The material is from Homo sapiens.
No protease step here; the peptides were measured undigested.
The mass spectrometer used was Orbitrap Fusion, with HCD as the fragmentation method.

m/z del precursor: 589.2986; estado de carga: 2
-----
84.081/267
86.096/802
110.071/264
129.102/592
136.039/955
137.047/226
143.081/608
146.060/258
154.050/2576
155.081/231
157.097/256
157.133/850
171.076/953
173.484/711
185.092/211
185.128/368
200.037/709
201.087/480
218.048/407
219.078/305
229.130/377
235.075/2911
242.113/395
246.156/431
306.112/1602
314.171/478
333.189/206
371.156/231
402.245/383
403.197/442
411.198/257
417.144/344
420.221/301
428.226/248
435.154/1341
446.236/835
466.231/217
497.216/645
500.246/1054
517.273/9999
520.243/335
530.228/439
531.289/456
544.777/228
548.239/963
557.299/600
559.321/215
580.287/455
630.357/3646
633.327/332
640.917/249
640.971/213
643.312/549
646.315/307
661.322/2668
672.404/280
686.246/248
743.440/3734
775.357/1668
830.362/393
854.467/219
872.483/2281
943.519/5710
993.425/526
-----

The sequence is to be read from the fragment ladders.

The 2+ precursor ion, m/z 589.2986, has neutral mass 1176.583 Da.

y-ion ladder, read starting at the C-terminus, from H2O plus a proton (19.018):
y2 246.156: +227.138 = maybe A + R, or L/I + N, or Q + V; order not shown
y3 333.189: +87.033 = S
y4 420.221: +87.032 = S
y5 517.273: +97.052 = P
y6 630.357: +113.084 = L/I
y7 743.440: +113.083 = L/I
y8 872.483: +129.043 = E
y9 943.519: +71.036 = A
Intact peptide (MH+) less the final y ion: 234.07 = maybe M(+15.99) + S; order not shown

b ions, from the N-terminus, starting at a proton (1.007):
b2 235.075: +234.068 = maybe C + M, or M(+15.99) + S; order not shown
b3 306.112: +71.037 = A
b4 435.154: +129.042 = E
b5 548.239: +113.085 = L/I
b6 661.322: +113.083 = L/I

What the steps support is [gap 234.068]AELLPSS[gap 227.138]; they leave the rest open. I and L are not distinguished.

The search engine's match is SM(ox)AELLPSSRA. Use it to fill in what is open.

SM(ox) weighs 234.067, for the gap of 234.068.
RA weighs 227.138, for the gap of 227.138.
Calculated mass 1176.581 Da; observed 1176.583 Da.

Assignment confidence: confident, 99%
Identified fragments: 517.273 [y5], 943.519 [y9], 743.440 [y7], 630.357 [y6], 235.075 [b2], 661.322 [b6], 872.483 [y8], 306.112 [b3], 435.154 [b4], 500.246 [y5-NH3], 548.239 [b5], 171.076 [b2-CH4SO], 86.096 [imm(L/I)], 557.299 [precursor-CH4SO++], 643.312 [b6-H2O], 201.087 [internal AE], 314.171 [internal AEL], 580.287 [precursor-H2O++], 403.197 [y4-NH3], 530.228 [b5-H2O], 246.156 [y2], 242.113 [b3-CH4SO], 229.130 [y2-NH3], 417.144 [b4-H2O], 520.243 [a5], 633.327 [a6], 219.078 [internal M(ox)A], 420.221 [y4], 157.097 [internal PS-CO], 428.226 [internal PSSR], 371.156 [b4-CH4SO], 544.777 [b10++], 854.467 [y8-H2O], 185.092 [internal PS], 333.189 [y3]